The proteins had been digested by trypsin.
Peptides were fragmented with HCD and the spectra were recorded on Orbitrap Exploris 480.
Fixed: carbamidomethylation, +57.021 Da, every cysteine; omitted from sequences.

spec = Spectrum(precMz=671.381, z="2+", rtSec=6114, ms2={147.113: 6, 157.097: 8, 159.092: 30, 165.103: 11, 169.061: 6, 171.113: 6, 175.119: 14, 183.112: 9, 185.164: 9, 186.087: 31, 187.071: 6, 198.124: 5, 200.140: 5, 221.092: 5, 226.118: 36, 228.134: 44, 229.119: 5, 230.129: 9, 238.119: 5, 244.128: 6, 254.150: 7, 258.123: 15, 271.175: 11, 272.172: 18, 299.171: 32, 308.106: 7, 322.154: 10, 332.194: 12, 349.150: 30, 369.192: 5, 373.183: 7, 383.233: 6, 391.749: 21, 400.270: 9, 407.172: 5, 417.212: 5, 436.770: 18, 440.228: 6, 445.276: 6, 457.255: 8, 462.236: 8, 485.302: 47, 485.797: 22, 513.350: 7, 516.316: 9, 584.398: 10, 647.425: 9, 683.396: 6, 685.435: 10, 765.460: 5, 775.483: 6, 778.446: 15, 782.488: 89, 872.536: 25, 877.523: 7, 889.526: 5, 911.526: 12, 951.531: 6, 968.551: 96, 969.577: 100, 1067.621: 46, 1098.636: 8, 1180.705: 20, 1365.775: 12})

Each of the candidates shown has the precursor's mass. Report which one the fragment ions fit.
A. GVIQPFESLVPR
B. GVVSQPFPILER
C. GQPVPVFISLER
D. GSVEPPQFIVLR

GSVEPPQFIVLR, candidate D.

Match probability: 99%
Identified fragments: y1 +R at 175.119; y5 at 647.425; y6 +Q at 775.483; y7 +P at 872.536; y7(2+) at 436.770; y8 +P at 969.577; y8(2+) at 485.302; y9 +E at 1098.636; b3 +GSV at 244.128; y2-17 at 271.175; b3-18 at 226.118